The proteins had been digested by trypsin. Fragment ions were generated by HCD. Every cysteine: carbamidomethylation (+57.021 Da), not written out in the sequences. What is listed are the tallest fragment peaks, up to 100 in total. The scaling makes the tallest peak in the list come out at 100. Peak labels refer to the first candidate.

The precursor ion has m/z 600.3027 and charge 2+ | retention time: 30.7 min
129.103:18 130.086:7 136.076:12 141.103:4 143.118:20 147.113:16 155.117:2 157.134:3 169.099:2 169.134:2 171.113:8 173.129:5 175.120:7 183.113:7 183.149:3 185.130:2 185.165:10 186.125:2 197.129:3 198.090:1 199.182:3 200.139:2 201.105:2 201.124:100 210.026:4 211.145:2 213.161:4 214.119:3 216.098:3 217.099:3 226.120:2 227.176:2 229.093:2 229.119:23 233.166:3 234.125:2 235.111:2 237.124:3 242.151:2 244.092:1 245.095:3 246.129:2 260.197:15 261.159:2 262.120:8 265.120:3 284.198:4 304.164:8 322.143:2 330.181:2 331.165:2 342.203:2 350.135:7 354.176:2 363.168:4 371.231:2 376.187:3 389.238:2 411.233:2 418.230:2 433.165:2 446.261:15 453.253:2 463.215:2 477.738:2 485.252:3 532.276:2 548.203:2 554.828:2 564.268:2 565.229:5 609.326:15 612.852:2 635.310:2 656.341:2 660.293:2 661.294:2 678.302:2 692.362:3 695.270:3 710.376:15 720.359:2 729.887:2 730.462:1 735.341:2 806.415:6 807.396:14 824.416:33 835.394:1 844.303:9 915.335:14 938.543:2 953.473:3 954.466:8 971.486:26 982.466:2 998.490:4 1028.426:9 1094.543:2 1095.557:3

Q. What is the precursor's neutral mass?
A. A neutral mass of 1198.591 Da follows from (m/z − 1.00728) × 2.

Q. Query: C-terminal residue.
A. K, that is, lysine.

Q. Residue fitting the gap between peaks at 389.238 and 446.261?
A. The gap amounts to 57.023; the matching residue is glycine (G) at residue mass 57.021.

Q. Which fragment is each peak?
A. 129.103: y(1)-H2O; 130.086: y(1)-NH3; 136.076: Imm-Y; 147.113: y(1); 198.090: internal NT-H2O; 201.124: a(2); 216.098: internal NT; 229.119: b(2); 233.166: internal LF-CO; 234.125: internal FN-CO; 237.124: internal TY-CO; 260.197: y(2); 261.159: internal LF; 262.120: internal FN; 265.120: internal TY; 322.143: internal TYG; 350.135: internal YGE; 363.168: internal FNT; 371.231: y(3)-H2O; 376.187: b(3); 389.238: y(3); 446.261: y(4); 477.738: y(8)-NH3^2+; 609.326: y(5); 692.362: y(6)-H2O; 710.376: y(6); 807.396: y(7)-NH3; 824.416: y(7); 953.473: y(8)-H2O; 954.466: y(8)-NH3; 971.486: y(8)

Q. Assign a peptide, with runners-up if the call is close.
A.
1) DLFNTYGEIK (99%)

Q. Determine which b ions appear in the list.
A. b2 and b3.

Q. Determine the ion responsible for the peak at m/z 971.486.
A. It is y(8) at m/z 971.486: the last 8 residues (FNTYGEIK), charge 1+.